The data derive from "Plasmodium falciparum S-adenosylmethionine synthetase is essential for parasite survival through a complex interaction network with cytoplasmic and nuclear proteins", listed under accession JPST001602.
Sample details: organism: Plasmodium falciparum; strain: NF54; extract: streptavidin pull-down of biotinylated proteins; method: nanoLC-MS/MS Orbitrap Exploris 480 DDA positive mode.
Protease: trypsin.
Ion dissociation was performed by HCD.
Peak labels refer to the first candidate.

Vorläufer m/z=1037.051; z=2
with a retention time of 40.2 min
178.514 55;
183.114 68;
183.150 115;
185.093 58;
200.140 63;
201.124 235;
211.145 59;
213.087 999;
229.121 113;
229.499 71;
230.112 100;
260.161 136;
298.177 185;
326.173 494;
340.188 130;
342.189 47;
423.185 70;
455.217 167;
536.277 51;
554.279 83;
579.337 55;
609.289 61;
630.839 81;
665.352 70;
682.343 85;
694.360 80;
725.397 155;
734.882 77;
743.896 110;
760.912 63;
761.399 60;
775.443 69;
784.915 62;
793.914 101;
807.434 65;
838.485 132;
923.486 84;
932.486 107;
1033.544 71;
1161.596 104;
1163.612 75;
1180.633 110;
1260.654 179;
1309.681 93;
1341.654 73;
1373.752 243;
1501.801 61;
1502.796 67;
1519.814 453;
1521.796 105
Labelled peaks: 260.161 y2, 725.397 y6, 838.485 y7, 1180.633 y10, 1309.681 y11, 1519.814 y13, 229.121 b2, 326.173 b3, 554.279 b5, 793.914 b14(2+), 1163.612 y10-NH3, 1501.801 y13-H2O, 1502.796 y13-NH3, 423.185 b4-H2O, 536.277 b5-H2O, 734.882 b13-NH3(2+), 784.915 b14-H2O(2+), 201.124 a2, 298.177 a3, 183.150 int. LP-CO, 185.093 int. PD-CO, 211.145 int. LP, 213.087 int. PD, 230.112 int. TQ, 340.188 int. PLE, 665.352 int. PDLPLE, 682.343 int. PLENLD
Assignment: EVPDLPLENLDIHTQVLQ [99%]
Molecular formula: C92H149N23O31; Calculated mass: 2072.0790 Da; Backbone bonds with an ion: 9 of 17; Measured neutral mass: 2072.087 Da; Specificity: one end was not made by the enzyme; Stretches of unproven order: E1-V2, D4-L5, P6-L7, N9-D11, H13-T14, Q15-V16, L17-Q18